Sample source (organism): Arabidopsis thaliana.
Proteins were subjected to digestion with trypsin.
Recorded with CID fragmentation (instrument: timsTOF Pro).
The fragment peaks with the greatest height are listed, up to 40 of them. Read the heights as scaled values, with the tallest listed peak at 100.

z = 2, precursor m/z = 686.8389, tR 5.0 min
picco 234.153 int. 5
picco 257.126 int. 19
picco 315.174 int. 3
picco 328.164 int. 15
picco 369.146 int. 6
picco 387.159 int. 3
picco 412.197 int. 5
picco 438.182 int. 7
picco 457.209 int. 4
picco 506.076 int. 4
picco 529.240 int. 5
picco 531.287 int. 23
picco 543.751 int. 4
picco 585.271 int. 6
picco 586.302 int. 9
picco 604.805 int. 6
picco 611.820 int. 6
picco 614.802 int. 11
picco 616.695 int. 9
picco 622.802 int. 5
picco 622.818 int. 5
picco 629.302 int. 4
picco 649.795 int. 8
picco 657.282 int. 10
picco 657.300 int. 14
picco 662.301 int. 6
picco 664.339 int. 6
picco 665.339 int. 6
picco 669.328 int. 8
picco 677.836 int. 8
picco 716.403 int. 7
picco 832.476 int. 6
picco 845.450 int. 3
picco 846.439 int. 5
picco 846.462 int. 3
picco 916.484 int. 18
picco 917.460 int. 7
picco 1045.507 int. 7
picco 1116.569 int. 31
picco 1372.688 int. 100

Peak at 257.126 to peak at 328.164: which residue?
For a gap of 71.038, the match is alanine (A), with residue mass 71.037.

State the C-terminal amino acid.
The residue is lysine (K).

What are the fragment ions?
ion	m/z
y5	531.287
y7	716.403
y8	845.450
y9	916.484
y10	1045.507
y11	1116.569
y12 2+	622.802
b2	257.126
b3	328.164
b4	457.209
b6	657.282
precursor-H2O 2+	677.836
precursor	1372.688

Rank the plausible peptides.
(cam)-AQAEAEGKPAESK [very likely]

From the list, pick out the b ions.
b2, b3, b4 and b6.

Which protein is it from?
Large ribosomal subunit protein eL8y (RPL7AB, Q9LZH9), residues 109 to 121; it is shared, with other genes numbering 2.